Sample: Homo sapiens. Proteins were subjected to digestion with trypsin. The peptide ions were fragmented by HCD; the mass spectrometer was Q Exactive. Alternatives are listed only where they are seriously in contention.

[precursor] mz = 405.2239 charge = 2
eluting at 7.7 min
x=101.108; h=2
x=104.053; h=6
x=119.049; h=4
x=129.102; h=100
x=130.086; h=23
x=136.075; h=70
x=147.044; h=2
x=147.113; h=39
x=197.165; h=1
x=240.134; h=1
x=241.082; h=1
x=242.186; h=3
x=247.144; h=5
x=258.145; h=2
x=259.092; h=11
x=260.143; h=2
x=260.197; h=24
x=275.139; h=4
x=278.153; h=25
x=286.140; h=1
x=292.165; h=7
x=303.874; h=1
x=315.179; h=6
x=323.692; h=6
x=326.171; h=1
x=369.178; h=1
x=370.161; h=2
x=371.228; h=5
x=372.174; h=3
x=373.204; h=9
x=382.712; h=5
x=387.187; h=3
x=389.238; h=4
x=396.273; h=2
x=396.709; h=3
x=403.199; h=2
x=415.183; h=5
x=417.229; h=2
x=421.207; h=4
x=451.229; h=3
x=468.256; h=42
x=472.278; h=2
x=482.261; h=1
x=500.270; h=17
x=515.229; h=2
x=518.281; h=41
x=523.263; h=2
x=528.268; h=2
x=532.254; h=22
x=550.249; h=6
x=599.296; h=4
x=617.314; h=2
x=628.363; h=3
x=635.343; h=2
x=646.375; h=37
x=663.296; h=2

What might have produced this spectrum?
{"GVTYEIK": "90%"}

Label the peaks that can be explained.
101.108 imm. K | 129.102 a2 | 130.086 y1-NH3 | 136.075 imm. Y | 147.113 y1 | 240.134 b3-H2O | 242.186 y2-H2O | 258.145 b3 | 260.197 y2 | 371.228 y3-H2O | 389.238 y3 | 396.709 precursor-NH3++ | 403.199 b4-H2O | 421.207 b4 | 550.249 b5 | 635.343 y5-H2O

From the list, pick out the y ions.
y1, y2 and y3.

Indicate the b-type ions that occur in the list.
b3, b4 and b5.

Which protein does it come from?
Roundabout homolog 2 (ROBO2, Q9HCK4), residues 705 to 711.